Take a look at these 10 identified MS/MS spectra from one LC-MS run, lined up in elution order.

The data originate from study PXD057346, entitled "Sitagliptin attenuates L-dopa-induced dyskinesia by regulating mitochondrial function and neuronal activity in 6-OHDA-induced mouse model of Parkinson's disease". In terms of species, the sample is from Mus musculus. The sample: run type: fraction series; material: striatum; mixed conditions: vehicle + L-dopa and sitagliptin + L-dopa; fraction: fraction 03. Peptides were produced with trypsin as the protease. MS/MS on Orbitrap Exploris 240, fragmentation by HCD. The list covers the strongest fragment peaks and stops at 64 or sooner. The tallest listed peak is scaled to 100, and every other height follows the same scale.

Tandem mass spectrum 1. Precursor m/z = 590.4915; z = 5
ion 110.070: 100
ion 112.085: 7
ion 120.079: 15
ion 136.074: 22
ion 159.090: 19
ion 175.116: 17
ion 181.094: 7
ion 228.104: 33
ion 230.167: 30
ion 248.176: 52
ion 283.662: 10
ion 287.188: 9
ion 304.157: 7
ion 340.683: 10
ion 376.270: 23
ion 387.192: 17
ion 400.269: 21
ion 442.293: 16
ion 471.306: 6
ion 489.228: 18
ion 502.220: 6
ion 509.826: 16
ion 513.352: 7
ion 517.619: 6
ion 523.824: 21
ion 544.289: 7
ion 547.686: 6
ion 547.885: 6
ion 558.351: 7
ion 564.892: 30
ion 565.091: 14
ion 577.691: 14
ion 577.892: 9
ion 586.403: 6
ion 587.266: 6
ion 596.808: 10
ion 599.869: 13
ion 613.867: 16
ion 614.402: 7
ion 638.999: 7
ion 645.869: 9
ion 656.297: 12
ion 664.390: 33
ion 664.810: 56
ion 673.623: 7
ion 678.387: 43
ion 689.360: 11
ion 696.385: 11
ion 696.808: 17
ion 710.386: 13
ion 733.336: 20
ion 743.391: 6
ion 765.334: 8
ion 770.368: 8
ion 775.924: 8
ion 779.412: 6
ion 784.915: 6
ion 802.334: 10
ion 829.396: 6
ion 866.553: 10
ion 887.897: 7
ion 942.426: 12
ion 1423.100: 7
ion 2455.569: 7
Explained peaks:
175.116 → y1+
304.157 → y2+
696.808 → y11++
765.334 → y12++
287.188 → b1+
400.269 → b2+
513.352 → b3+
614.402 → b4+
442.293 → b6++
523.824 → b7++
645.869 → b9++
710.386 → b10++
387.192 → y3-CH4SO+
502.220 → y4-CH4SO+
802.334 → y6-CH4SO+
664.810 → y11-CH4SO++
733.336 → y12-CH4SO++
866.553 → b6-NH3+
586.403 → a4+
577.691 → prec-CH4SO^5
110.070 → imm(H)
112.085 → imm(R-NH3)
136.074 → imm(Y)
159.090 → imm(W)
230.167 → intact tag
577.892 → prec-CH4SO^5 isotope
Candidates:
- [TMT6plex]-GLLTIRYPM[Oxidation]EHGVVRDWNDM[Oxidation]ER, almost certain, 99%
Modifications: a TMT 6/10/11-plex tag on the N-terminus, oxidation on M9 and oxidation on M20; Theoretical neutral mass: 2947.4636 Da; Share of listed intensity explained: 48%; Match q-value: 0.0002

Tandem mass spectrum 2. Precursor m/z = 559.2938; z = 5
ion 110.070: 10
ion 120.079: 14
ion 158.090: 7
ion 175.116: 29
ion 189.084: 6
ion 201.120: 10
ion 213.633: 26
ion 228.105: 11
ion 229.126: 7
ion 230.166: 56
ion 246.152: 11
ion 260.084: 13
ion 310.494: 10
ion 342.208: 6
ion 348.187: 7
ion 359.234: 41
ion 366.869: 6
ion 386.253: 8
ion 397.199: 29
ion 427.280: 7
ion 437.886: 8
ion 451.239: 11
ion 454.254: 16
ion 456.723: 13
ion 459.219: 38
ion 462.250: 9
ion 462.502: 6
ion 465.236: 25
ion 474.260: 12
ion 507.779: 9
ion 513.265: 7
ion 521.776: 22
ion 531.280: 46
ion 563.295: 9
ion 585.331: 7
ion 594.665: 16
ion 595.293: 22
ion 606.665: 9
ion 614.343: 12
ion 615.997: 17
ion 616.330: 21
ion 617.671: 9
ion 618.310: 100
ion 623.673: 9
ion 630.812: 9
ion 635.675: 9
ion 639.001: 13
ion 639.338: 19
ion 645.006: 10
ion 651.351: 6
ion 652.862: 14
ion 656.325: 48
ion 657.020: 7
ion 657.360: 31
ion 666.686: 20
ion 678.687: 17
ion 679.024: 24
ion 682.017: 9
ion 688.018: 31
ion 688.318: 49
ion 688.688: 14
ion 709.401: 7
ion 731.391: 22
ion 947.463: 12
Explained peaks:
175.116 → y1+
246.152 → y2+
359.234 → y3+
474.260 → y4+
531.280 → y5+
618.310 → y6+
731.391 → y7+
947.463 → y9+
652.862 → y10++
709.401 → y11++
454.254 → b2+
465.236 → b6++
310.494 → b6+++
521.776 → b7++
348.187 → b7+++
595.293 → b8++
397.199 → b8+++
630.812 → b9++
688.318 → b10++
459.219 → b10+++
615.997 → b12+++
645.006 → b13+++
688.018 → b14+++
158.090 → y1-NH3+
229.126 → y2-NH3+
342.208 → y3-NH3+
456.723 → b6-NH3++
513.265 → b7-NH3++
201.120 → IS internal
260.084 → SGD internal
110.070 → imm(H)
120.079 → imm(F)
230.166 → intact tag
616.330 → b12+++ isotope
Candidates:
- [TMT6plex]-SHFGRDLM[Oxidation]ADLK[TMT6plex]SEISGDLAR, almost certain, 99%
Modifications: a TMT 6/10/11-plex tag on the N-terminus, oxidation on M8 and a TMT 6/10/11-plex tag on K12; Theoretical neutral mass: 2791.4693 Da; Share of listed intensity explained: 65%; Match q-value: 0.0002

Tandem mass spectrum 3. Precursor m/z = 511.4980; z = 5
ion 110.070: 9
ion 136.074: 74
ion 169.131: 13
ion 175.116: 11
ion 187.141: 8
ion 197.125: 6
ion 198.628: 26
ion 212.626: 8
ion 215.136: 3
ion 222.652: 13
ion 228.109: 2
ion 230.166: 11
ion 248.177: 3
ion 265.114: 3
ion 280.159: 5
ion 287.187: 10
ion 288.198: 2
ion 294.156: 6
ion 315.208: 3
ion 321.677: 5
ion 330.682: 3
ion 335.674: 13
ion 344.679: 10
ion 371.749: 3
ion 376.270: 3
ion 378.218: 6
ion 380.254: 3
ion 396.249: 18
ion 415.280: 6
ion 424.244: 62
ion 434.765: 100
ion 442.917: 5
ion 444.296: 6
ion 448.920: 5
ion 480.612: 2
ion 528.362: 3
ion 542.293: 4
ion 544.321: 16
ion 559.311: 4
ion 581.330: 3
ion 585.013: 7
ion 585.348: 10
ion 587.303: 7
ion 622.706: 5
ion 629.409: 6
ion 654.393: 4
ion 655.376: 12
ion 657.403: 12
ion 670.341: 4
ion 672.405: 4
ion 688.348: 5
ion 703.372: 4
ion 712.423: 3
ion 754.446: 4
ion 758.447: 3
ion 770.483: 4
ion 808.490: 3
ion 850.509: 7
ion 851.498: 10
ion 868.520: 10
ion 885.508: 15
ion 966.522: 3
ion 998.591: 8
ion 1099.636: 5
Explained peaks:
175.116 → y1+
288.198 → y2+
444.296 → y3+
222.652 → y3++
672.405 → y5+
868.520 → y7+
434.765 → y7++
585.013 → y13+++
622.706 → y14+++
287.187 → b1+
424.244 → b2+
212.626 → b2++
587.303 → b3+
294.156 → b3++
688.348 → b4+
344.679 → b4++
448.920 → b8+++
542.293 → y4-NH3+
654.393 → y5-H2O+
655.376 → y5-NH3+
754.446 → y6-NH3+
850.509 → y7-H2O+
851.498 → y7-NH3+
966.522 → y8-NH3+
670.341 → b4-H2O+
335.674 → b4-H2O++
396.249 → a2+
559.311 → a3+
169.131 → PV-CO internal
187.141 → TI-CO internal
197.125 → PV internal
215.136 → TI internal
265.114 → YT internal
415.280 → GK[TMT6plex] internal
528.362 → IGK[TMT6plex] internal
544.321 → GK[TMT6plex]E internal
581.330 → PVLDR internal
629.409 → TIGK[TMT6plex] internal
657.403 → IGK[TMT6plex]E internal
110.070 → imm(H)
136.074 → imm(Y)
230.166 → intact tag
585.348 → y13+++ isotope
Candidates:
- [TMT6plex]-GHYTIGK[TMT6plex]EIIDPVLDRIR, almost certain, 99%
Modifications: a TMT 6/10/11-plex tag on the N-terminus and a TMT 6/10/11-plex tag on K7; Theoretical neutral mass: 2552.4844 Da; Share of listed intensity explained: 83%; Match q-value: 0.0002

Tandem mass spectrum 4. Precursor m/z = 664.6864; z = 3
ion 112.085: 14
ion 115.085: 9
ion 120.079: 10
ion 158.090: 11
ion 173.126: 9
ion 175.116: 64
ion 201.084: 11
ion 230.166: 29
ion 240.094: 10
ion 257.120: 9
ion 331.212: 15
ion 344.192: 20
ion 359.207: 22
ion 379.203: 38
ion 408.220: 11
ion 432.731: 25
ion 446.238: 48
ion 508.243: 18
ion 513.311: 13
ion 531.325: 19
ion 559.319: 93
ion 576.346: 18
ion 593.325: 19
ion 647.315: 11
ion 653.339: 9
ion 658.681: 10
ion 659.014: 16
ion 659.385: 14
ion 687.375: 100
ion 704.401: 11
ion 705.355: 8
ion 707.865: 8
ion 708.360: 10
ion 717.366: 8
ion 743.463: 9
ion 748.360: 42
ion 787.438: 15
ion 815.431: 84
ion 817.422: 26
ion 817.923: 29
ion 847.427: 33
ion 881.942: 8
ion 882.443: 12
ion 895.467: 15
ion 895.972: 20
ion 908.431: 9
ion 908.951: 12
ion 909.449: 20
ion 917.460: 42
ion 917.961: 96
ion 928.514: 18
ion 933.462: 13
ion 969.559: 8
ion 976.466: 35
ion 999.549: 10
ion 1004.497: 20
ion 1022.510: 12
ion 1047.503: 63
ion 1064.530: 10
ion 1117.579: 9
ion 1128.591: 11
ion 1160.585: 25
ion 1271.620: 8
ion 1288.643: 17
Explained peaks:
175.116 → y1+
379.203 → y3+
508.243 → y4+
432.731 → y7++
1064.530 → y9+
653.339 → y11++
717.366 → y12++
817.422 → y14++
359.207 → b1+
446.238 → b2+
559.319 → b3+
687.375 → b4+
815.431 → b5+
928.514 → b6+
999.549 → b7+
1128.591 → b8+
158.090 → y1-NH3+
647.315 → y5-NH3+
748.360 → y6-NH3+
847.427 → y7-NH3+
976.466 → y8-NH3+
1047.503 → y9-NH3+
1160.585 → y10-NH3+
1288.643 → y11-NH3+
708.360 → y12-H2O++
331.212 → a1+
531.325 → a3+
659.385 → a4+
787.438 → a5+
658.681 → prec-H2O+++
659.014 → prec-NH3+++
201.084 → AE internal
257.120 → QQ internal
112.085 → imm(R-NH3)
120.079 → imm(F)
230.166 → intact tag
817.923 → y14++ isotope
Candidates:
- [TMT6plex]-ESLQQLAEVTREGFR, almost certain, 99%
Modifications: a TMT 6/10/11-plex tag on the N-terminus; Theoretical neutral mass: 1991.0639 Da; Share of listed intensity explained: 69%; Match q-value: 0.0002

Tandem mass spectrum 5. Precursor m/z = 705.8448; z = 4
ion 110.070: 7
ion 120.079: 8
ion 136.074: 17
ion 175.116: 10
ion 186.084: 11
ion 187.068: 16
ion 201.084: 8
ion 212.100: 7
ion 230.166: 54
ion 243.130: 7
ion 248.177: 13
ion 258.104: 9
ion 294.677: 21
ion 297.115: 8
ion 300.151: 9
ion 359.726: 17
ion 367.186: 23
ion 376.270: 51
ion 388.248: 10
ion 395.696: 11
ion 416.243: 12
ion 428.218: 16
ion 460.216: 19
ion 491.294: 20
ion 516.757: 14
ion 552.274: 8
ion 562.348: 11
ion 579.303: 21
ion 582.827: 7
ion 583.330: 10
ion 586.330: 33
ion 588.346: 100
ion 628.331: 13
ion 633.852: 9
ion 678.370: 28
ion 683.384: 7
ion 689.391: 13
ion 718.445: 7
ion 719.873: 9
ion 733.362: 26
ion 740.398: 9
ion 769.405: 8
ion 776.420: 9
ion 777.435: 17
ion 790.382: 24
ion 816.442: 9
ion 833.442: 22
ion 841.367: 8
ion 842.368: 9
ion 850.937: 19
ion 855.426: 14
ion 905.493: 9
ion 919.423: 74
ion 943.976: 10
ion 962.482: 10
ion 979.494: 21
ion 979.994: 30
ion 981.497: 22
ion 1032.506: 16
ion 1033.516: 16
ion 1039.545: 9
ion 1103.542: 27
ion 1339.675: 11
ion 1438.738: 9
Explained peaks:
376.270 → y1+
491.294 → y2+
588.346 → y3+
294.677 → y3++
689.391 → y4+
776.420 → y5+
833.442 → y6+
962.482 → y7+
1033.516 → y8+
586.330 → b4+
733.362 → b5+
790.382 → b6+
919.423 → b7+
1032.506 → b8+
1103.542 → b9+
855.426 → b7-CH4SO+
1039.545 → b9-CH4SO+
186.084 → GQ internal
187.068 → GE internal
201.084 → AE internal
243.130 → EL internal
258.104 → EGA internal
300.151 → GEL internal
230.166 → intact tag
Candidates:
- [TMT6plex]-LAGDM[Oxidation]GELALEGAEGQAEGSTPDK[TMT6plex], almost certain, 99%
Modifications: a TMT 6/10/11-plex tag on the N-terminus, oxidation on M5 and a TMT 6/10/11-plex tag on K24; Theoretical neutral mass: 2819.3901 Da; Share of listed intensity explained: 54%; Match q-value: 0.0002

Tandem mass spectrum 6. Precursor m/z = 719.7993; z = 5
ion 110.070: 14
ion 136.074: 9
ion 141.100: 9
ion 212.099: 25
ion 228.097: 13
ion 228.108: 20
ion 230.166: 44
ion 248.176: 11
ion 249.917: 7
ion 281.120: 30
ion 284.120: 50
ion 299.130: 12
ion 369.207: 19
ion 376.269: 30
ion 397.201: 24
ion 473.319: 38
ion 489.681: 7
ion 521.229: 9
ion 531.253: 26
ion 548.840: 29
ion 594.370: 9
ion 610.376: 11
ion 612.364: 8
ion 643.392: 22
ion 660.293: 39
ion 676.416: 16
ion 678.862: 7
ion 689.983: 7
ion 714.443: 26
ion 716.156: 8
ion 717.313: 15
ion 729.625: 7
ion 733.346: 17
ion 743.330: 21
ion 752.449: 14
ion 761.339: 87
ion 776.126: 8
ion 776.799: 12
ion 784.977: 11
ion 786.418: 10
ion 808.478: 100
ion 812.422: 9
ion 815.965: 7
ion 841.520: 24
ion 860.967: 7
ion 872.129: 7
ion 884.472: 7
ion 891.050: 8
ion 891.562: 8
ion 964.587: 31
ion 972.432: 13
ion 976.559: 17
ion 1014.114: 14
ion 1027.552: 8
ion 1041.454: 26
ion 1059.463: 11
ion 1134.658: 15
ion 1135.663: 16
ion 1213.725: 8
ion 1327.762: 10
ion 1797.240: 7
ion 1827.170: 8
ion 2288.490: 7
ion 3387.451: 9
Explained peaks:
376.269 → y1+
473.319 → y2+
610.376 → y3+
548.840 → y5++
784.977 → y7++
841.520 → y8++
891.050 → y9++
594.370 → y9+++
964.587 → y10++
643.392 → y10+++
1014.114 → y11++
676.416 → y11+++
752.449 → y13+++
776.126 → y14+++
808.478 → y15+++
531.253 → b3+
660.293 → b4+
761.339 → b5+
972.432 → b7+
1059.463 → b8+
743.330 → b5-H2O+
1041.454 → b8-H2O+
733.346 → a5+
212.099 → PN internal
281.120 → PNS-H2O internal
284.120 → PAD internal
299.130 → PNS internal
369.207 → SIPA internal
397.201 → IPAD internal
110.070 → imm(H)
230.166 → intact tag
Candidates:
- [TMT6plex]-EGDETPNSIPADIVFVIK[TMT6plex]DK[TMT6plex]EHPK[TMT6plex], almost certain, 99%
Modifications: a TMT 6/10/11-plex tag on the N-terminus, a TMT 6/10/11-plex tag on K18, a TMT 6/10/11-plex tag on K20 and a TMT 6/10/11-plex tag on K24; Theoretical neutral mass: 3594.0116 Da; Share of listed intensity explained: 71%; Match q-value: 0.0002

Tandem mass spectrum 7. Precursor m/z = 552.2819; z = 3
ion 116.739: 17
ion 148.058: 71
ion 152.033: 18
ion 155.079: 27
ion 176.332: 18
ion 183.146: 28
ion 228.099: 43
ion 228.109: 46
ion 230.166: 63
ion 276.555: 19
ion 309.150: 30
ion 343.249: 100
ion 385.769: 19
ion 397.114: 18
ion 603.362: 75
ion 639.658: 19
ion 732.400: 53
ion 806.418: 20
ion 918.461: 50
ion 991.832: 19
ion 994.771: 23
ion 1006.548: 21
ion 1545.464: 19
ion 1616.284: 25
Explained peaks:
148.058 → y1+
343.249 → b1+
603.362 → b3+
732.400 → b4+
918.461 → b6+
155.079 → GP internal
309.150 → GPGP internal
230.166 → intact tag
Candidates:
- [TMT6plex]-IPYEEGPGPGPLAE, highly likely, 90%
Modifications: a TMT 6/10/11-plex tag on the N-terminus; Theoretical neutral mass: 1653.8453 Da; Share of listed intensity explained: 56%; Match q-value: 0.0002

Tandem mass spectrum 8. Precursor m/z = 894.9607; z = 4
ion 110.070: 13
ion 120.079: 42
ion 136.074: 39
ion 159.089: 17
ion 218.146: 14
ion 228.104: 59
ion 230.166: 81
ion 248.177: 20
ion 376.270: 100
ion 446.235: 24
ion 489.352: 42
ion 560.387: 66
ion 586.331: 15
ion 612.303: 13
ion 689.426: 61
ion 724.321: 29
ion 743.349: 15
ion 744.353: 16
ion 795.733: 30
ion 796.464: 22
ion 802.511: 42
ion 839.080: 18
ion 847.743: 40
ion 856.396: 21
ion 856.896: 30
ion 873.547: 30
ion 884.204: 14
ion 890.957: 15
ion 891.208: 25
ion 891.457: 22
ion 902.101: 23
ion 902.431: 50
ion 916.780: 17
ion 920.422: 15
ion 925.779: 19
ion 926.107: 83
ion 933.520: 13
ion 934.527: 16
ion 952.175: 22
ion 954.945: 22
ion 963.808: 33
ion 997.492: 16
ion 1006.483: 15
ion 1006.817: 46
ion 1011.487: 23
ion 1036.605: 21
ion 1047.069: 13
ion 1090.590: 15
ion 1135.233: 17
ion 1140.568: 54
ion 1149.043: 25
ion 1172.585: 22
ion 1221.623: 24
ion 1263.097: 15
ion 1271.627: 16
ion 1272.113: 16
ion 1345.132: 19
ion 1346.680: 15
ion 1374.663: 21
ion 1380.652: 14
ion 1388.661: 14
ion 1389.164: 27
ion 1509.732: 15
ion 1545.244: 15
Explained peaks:
376.270 → y1+
489.352 → y2+
560.387 → y3+
689.426 → y4+
802.511 → y5+
873.547 → y6+
1036.605 → y7+
933.520 → y14++
446.235 → b2+
724.321 → b4+
743.349 → b11++
856.396 → b13++
847.743 → b20+++
902.101 → b21+++
925.779 → b22+++
1006.483 → b24+++
920.422 → b6-NH3+
1380.652 → b10-H2O+
120.079 → imm(F)
136.074 → imm(Y)
230.166 → intact tag
856.896 → b13++ isotope
902.431 → b21+++ isotope
1006.817 → b24+++ isotope
Candidates:
- [TMT6plex]-SEYDRGVNTFSPEGRLFQVEYAIEAIK[TMT6plex], highly likely, 90%
Modifications: a TMT 6/10/11-plex tag on the N-terminus and a TMT 6/10/11-plex tag on K27; Theoretical neutral mass: 3575.8666 Da; Share of listed intensity explained: 50%; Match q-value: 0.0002

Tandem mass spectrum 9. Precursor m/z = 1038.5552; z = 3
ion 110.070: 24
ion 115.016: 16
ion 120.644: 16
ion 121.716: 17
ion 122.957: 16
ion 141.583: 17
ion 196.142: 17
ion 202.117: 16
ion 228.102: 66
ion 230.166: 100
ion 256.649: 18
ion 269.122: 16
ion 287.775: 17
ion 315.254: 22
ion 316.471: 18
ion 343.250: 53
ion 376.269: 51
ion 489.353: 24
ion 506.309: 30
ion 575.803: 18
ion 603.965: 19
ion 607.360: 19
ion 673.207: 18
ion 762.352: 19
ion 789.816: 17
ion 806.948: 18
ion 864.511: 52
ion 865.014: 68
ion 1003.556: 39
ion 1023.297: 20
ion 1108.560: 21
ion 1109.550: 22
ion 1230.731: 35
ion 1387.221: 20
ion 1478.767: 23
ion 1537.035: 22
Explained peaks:
376.269 → y1+
489.353 → y2+
1230.731 → y9+
864.511 → y13++
1003.556 → y15++
343.250 → b1+
506.309 → b2+
607.360 → b3+
1108.560 → b8+
315.254 → a1+
230.166 → intact tag
865.014 → y13++ isotope
Candidates:
- [TMT6plex]-IYTSIGEDYDERVLPSITTEILK[TMT6plex], highly likely, 90%
Modifications: a TMT 6/10/11-plex tag on the N-terminus and a TMT 6/10/11-plex tag on K23; Theoretical neutral mass: 3112.6949 Da; Share of listed intensity explained: 51%; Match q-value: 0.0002

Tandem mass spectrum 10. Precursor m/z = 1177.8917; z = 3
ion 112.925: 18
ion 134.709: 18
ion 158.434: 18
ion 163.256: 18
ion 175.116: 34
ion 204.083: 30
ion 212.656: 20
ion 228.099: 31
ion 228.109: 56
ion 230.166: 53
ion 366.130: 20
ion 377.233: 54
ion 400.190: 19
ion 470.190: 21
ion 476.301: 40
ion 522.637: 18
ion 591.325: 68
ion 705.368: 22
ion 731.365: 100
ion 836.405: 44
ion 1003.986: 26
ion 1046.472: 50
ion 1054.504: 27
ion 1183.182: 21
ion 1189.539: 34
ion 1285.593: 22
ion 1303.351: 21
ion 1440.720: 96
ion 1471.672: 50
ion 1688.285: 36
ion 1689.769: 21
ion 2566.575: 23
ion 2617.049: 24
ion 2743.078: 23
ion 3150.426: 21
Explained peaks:
175.116 → y1+
731.365 → y6+
1440.720 → y13+
377.233 → b1+
476.301 → b2+
591.325 → b3+
705.368 → b5+
836.405 → b6+
1054.504 → b8+
1689.769 → b13+
1046.472 → b16++
400.190 → y3-NH3+
1285.593 → b21-NH3++
230.166 → intact tag
Candidates:
- [TMT6plex]-FVDGGMFATELEYMRDPSTPLVDLNSNQR, highly likely, 90%
Modifications: a TMT 6/10/11-plex tag on the N-terminus; Theoretical neutral mass: 3530.7013 Da; Share of listed intensity explained: 54%; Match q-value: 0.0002